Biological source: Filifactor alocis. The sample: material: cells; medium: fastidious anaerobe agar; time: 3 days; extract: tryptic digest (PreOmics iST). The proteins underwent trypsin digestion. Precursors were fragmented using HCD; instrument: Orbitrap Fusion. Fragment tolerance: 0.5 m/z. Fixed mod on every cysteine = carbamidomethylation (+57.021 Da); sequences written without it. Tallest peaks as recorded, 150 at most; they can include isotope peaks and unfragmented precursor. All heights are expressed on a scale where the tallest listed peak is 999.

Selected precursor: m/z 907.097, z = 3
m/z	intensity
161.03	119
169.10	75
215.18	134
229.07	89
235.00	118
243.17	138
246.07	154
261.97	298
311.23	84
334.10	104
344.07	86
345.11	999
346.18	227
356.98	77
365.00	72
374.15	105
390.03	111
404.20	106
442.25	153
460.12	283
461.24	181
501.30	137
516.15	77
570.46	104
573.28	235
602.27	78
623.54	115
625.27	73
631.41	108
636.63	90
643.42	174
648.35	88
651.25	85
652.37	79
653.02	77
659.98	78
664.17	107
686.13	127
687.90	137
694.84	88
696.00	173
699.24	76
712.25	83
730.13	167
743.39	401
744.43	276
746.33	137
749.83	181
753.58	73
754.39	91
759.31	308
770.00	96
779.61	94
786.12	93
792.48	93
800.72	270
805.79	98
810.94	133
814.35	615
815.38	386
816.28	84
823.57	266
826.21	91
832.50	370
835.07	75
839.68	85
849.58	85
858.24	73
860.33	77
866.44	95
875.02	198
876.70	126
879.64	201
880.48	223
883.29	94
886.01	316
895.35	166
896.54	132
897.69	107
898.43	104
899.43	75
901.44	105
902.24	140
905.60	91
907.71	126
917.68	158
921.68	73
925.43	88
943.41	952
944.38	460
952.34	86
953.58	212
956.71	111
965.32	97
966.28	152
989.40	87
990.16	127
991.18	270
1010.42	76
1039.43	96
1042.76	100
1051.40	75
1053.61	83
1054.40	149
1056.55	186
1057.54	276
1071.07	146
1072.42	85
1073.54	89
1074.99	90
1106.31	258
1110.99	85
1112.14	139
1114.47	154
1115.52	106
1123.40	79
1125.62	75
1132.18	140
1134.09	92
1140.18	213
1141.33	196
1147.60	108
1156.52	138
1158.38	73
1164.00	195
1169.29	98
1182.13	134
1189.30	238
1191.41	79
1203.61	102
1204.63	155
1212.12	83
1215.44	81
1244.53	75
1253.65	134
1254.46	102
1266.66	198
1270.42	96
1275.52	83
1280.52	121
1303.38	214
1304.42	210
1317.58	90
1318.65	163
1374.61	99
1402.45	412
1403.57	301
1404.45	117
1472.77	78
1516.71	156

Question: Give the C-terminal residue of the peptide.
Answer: Lysine (K)

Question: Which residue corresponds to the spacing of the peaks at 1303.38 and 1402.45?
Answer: With a residue mass of 99.07, valine (V) matches the gap of 99.07.

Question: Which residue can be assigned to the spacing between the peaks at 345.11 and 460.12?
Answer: Measured gap 115.01 versus residue mass 115.03: a match to aspartate (D).

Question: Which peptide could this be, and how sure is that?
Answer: GMGFDAFREEYVNM[+15.9949]IEAGIIDPTK - almost certain, 99%

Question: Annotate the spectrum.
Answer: 246.07: b3, 345.11: y3, 365.00: a4, 460.12: y4, 573.28: y5, 602.27: y11++, 743.39: y7, 759.31: b13++, 814.35: y8, 815.38: y8 iso1, 832.50: b14++, 925.43: y9-H2O, 943.41: y9, 944.38: y9 iso1, 953.58: b16++, 1039.43: y10-NH3, 1056.55: y10, 1071.07: y18++, 1123.40: b10-NH3, 1164.00: y20++, 1203.61: y11, 1303.38: b11, 1304.42: b11 iso1, 1317.58: y12, 1402.45: b12, 1403.57: b12 iso1

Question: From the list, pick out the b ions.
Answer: b3, b11, b12, b13, b14 and b16.